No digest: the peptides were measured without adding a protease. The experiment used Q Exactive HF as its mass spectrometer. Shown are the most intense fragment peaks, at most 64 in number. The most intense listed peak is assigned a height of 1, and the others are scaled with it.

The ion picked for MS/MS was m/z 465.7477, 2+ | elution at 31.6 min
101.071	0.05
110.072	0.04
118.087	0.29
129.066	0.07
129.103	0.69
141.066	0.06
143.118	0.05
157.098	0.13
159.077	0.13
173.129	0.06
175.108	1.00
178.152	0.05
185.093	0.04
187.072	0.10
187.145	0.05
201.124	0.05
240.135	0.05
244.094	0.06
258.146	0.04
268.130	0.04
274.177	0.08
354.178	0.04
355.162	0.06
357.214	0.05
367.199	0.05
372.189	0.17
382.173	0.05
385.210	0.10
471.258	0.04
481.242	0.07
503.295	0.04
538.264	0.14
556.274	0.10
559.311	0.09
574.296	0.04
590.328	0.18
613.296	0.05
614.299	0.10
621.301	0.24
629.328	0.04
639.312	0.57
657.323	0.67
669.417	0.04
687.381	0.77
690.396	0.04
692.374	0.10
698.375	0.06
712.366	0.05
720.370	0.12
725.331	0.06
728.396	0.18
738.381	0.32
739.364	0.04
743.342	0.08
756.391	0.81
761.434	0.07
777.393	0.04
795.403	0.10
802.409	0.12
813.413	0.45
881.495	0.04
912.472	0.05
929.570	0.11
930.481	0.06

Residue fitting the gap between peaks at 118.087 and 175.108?
Gap: 57.021 | Match: glycine (G) | Residue mass: 57.021

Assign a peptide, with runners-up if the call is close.
KENPSTVGV
Chance of being right: 99%

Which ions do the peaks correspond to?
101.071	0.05 unknown
110.072	0.04 unknown
118.087	0.29 y1
129.066	0.07 unknown
129.103	0.69 unknown
141.066	0.06 unknown
143.118	0.05 unknown
157.098	0.13 y2-H2O
159.077	0.13 unknown
173.129	0.06 internal-TV-CO
175.108	1.00 y2
178.152	0.05 unknown
185.093	0.04 internal-PS
187.072	0.10 unknown
187.145	0.05 unknown
201.124	0.05 internal-TV
240.135	0.05 b2-H2O
244.094	0.06 internal-EN
258.146	0.04 b2
268.130	0.04 unknown
274.177	0.08 y3
354.178	0.04 b3-H2O
355.162	0.06 b3-NH3
357.214	0.05 y4-H2O
367.199	0.05 unknown
372.189	0.17 b3
382.173	0.05 unknown
385.210	0.10 internal-PSTV
471.258	0.04 unknown
481.242	0.07 unknown
503.295	0.04 unknown
538.264	0.14 b5-H2O
556.274	0.10 b5
559.311	0.09 y6
574.296	0.04 unknown
590.328	0.18 unknown
613.296	0.05 unknown
614.299	0.10 unknown
621.301	0.24 unknown
629.328	0.04 a6
639.312	0.57 b6-H2O
657.323	0.67 b6
669.417	0.04 unknown
687.381	0.77 unknown
690.396	0.04 unknown
692.374	0.10 unknown
698.375	0.06 unknown
712.366	0.05 unknown
720.370	0.12 unknown
725.331	0.06 unknown
728.396	0.18 a7
738.381	0.32 b7-H2O
739.364	0.04 b7-NH3
743.342	0.08 unknown
756.391	0.81 b7
761.434	0.07 unknown
777.393	0.04 unknown
795.403	0.10 b8-H2O
802.409	0.12 unknown
813.413	0.45 b8
881.495	0.04 unknown
912.472	0.05 unknown
929.570	0.11 unknown
930.481	0.06 unknown